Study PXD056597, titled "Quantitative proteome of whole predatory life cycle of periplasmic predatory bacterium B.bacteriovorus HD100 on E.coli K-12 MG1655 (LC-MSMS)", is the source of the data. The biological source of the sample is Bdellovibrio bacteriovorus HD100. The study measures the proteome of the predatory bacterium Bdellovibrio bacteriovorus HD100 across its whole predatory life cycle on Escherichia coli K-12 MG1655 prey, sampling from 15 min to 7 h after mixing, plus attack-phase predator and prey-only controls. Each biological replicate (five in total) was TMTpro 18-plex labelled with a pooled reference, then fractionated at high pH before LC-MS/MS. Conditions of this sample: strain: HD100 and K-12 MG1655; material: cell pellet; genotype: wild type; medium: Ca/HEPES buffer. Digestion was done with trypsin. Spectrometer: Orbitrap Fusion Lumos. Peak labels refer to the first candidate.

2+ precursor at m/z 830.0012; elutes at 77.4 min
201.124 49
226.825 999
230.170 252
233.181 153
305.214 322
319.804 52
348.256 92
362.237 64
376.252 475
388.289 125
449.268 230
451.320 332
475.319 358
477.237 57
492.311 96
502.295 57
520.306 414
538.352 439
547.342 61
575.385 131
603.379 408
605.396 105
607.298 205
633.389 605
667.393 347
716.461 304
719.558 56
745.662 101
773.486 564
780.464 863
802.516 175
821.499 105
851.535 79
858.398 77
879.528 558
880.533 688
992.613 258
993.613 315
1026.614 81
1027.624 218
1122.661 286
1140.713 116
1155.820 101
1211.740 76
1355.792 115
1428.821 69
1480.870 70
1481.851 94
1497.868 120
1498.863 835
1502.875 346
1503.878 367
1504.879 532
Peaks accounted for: 305.214 intact tag; 362.237 b1; 449.268 b2; 451.320 y1; 492.311 a3; 502.295 b3-H2O; 520.306 b3; 538.352 y2; 605.396 a4; 633.389 b4; 667.393 y3; 780.464 b5; 821.499 prec-NH3++; 851.535 a6; 879.528 b6; 992.613 b7; 993.613 b7 M+1; 1026.614 y6; 1122.661 y7-NH3
Suggested sequence: (tmtpro)-GSALFVIESK(tmtpro)
Assignment confidence: high
Elemental formula: C64[13C]14H129N13[15N]4O21
Source protein: Flagellar motor switch protein FliM (fliM, Q6MI46)
Protein positions: 120-129
Protein's organism: Bdellovibrio bacteriovorus
Order taken from the database: none